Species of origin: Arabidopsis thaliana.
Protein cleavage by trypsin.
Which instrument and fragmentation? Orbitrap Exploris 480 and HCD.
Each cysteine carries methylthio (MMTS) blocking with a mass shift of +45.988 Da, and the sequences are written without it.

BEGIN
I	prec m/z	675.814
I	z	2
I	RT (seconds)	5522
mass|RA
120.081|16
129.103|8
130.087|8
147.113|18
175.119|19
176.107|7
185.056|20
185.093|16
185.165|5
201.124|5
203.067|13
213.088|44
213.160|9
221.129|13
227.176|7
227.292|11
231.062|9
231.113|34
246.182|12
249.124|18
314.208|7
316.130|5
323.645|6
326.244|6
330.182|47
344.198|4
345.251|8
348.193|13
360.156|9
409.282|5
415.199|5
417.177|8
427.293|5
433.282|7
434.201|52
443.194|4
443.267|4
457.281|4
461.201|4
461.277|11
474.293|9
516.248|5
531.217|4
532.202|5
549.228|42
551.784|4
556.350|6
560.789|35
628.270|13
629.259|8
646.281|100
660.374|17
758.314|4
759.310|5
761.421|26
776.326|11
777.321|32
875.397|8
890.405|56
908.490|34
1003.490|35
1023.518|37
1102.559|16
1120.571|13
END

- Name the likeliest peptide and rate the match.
  DDPDFTWEVVK
Confidence: 0.99
Not ruled out: none

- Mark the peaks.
  120.08: imm F
129.10: y1-H2O
130.09: y1-NH3
147.11: y1
203.07: a2
231.06: b2
246.18: y2
345.25: y3
360.16: int. PDF
415.20: int. WEV
417.18: int. TWE
461.20: int. PDFT
474.29: y4
516.25: int. TWEV
551.78: y9-H2O(2+)
560.79: y9(2+)
660.37: y5
761.42: y6
776.33: int. PDFTWE
908.49: y7
1023.52: y8
1102.56: y9-H2O
1120.57: y9

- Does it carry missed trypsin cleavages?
  The peptide contains none.

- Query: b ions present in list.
  b2.

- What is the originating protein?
  S-adenosylmethionine synthase 3 (METK3, Q9SJL8), residues 374 to 384; it is shared, with other genes numbering 5.